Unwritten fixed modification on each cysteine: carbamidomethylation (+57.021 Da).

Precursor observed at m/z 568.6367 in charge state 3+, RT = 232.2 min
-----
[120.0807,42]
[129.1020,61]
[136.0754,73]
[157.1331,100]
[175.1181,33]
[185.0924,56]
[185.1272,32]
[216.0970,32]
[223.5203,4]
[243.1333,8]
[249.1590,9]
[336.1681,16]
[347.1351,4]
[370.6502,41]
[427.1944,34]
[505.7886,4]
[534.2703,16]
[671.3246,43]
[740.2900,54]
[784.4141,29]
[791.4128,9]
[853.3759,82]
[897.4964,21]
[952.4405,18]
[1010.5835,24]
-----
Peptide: ALTNMYLLLHLMDR, 99%
Modified residues: none | Mass error: -0.9 ppm | Backbone bonds with an ion: 7 of 13 | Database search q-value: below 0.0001 | Source protein: Chromosome partitioning protein ParA (PP_0693, Q88Q05) | Protein's organism: Pseudomonas putida | Precursor neutral mass: 1702.888 Da | Residues whose order the peaks leave open: A1-L2, T3-Y6, L11-D13
Peak annotations:
175.12	y1 +R
534.27	y4 +LMD
671.32	y5 +H
336.17	y5^2
784.41	y6 +L
897.50	y7 +L
1010.58	y8 +L
505.79	y8^2
185.13	b2 +AL
157.13	a2
216.10	TN internal
347.14	TNM internal
136.08	imm Y

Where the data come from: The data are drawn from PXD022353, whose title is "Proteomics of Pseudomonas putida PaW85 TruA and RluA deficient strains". The origin of the sample is Pseudomonas putida KT2440. Sample conditions: strain: PaW85 (KT2440 isogenic); material: whole cells; genotype: rluA deletion; medium: M9 glucose + casamino acids; time: mid-log phase. Proteins were cut into peptides with trypsin. Data were collected on LTQ Orbitrap XL.